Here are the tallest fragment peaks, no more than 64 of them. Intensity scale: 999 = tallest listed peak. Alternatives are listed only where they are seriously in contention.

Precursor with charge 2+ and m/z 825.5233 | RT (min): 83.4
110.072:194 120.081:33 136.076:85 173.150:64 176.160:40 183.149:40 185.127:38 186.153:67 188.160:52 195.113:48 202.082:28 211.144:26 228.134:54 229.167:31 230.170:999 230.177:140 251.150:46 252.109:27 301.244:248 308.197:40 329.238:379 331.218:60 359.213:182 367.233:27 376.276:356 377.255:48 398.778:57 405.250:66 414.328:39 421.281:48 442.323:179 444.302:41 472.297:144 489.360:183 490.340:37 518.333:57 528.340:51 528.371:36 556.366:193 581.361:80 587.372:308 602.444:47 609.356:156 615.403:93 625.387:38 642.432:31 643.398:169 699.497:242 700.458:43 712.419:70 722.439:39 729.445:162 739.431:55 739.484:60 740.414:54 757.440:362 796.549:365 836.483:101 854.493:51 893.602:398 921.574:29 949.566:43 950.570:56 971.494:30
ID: (tmt)-VLNSNPPPIIK(tmt)
Probability correct: 99%
Mods: a TMT 6/10/11-plex tag on the N-terminus and a TMT 6/10/11-plex tag on K11
Mass error: +2.3 ppm
Bond coverage: 10 of 10
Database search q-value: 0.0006
Source protein: Nucleoporin NDC1 (NDC1, Q9BTX1)
Residues: 318-328
Organism: Homo sapiens
Neutral mass: 1649.032 Da
Fragment annotation: PI-CO internal 183.149, PP internal 195.113, NS internal 202.082, PI internal 211.144, LN internal 228.134, whole tag 230.170, a1 301.244, PPI internal 308.197, b1 329.238, y1 376.276, y5 2+ 398.778, PPPI internal 405.250, a2 414.328, PPII internal 421.281, b2 442.323, y2 489.360, PPPII internal 518.333, a3 528.371, b3 556.366, y3 602.444, a4 615.403, b4-H2O 625.387, b4 643.398, y4 699.497, a5 729.445, b5-H2O 739.431, b5-NH3 740.414, b5 757.440, y5 796.549, b6-H2O 836.483, b6 854.493, y6 893.602

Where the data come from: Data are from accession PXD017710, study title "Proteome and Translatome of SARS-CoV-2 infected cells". The sample under study is from Homo sapiens. Human cells were infected with SARS-CoV-2 and their proteome and translatome were profiled at 2, 6, 10 and 24 hours after infection. Samples were multiplexed with TMT labelling, with a bridge channel of control sample, and the pooled multiplex was fractionated by high-pH reversed-phase chromatography. Recorded for this sample: run type: fraction series; material: cells; fraction: 7. Peptides were produced with trypsin as the protease. Spectra were recorded on Q Exactive HF using HCD fragmentation.